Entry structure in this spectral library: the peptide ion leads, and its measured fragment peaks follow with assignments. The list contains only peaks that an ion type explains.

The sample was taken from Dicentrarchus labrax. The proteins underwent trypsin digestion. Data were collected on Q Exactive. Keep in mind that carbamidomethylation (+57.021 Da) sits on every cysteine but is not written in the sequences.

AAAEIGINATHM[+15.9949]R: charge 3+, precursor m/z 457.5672
102.0557	17	imm(E)
110.0720	21	imm(H)
115.0872	100	a2
143.0819	77	b2
175.1193	15	y1
214.1191	24	b3
272.1250	13	y4-NH3++
314.1715	6	internal-AEI
356.1936	7	internal-GINA
371.1933	17	internal-AEIG
373.1738	8	y6++
395.2143	9	y3-CH4SO
429.7173	7	y7++
459.2149	12	y3
496.2639	20	y4-CH4SO
560.2608	23	y4
567.3005	23	y5-CH4SO
631.2986	22	y5
681.3438	70	y6-CH4SO
745.3409	45	y6
794.4241	9	y7-CH4SO
851.4496	33	y8-CH4SO
858.4291	9	y7
915.4438	23	y8
Reliability: 99%

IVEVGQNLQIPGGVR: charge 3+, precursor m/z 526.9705
155.0813	2	internal-PG
158.0922	2	y1-NH3
175.1188	10	y1
185.1647	23	a2
186.0873	6	internal-GQ
200.1391	3	internal-NL-CO
201.1233	4	internal-VE-CO
212.1028	4	internal-PGG
213.1595	16	b2
214.1542	2	internal-LQ-CO
228.1340	3	internal-NL
229.1182	4	internal-VE
242.1496	4	internal-LQ
243.1449	17	y5++
285.1553	4	internal-VGQ
300.1299	4	internal-GQN
311.1708	4	internal-PGGV
331.2081	2	y3
342.2021	12	b3
356.1928	3	internal-QNL
371.2036	3	y4-NH3
388.2298	14	y4
399.1976	2	internal-VGQN
413.2146	3	internal-GQNL
441.2697	3	b4
468.2557	8	y5-NH3
485.2827	100	y5
598.3665	22	y6
626.3491	4	b6
709.3987	5	y7-NH3
723.3672	3	b7-NH3
726.4244	22	y7
740.3923	12	b7
839.5093	3	y8
853.4786	4	b8
953.5529	3	y9
Reliability: 99%

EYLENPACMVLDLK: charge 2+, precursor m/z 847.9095
129.1024	24	y1-H2O
130.0865	11	y1-NH3
136.0757	23	imm(Y)
147.1127	26	y1
260.1967	31	y2
265.1182	69	a2
275.1024	13	b2-H2O
293.1130	60	b2
329.1274	16	internal-PAC
357.1764	15	internal-LEN
375.2238	16	y3
388.1864	20	b3-H2O
406.1968	14	b3
460.1682	17	internal-PACM
488.3079	24	y4
559.2375	20	internal-PACMV
587.3773	16	y5
718.4172	13	y6
878.4468	22	y7
949.4816	12	y8
1046.5372	100	y9
1160.5791	29	y10
1289.6232	18	y11
Reliability: 99%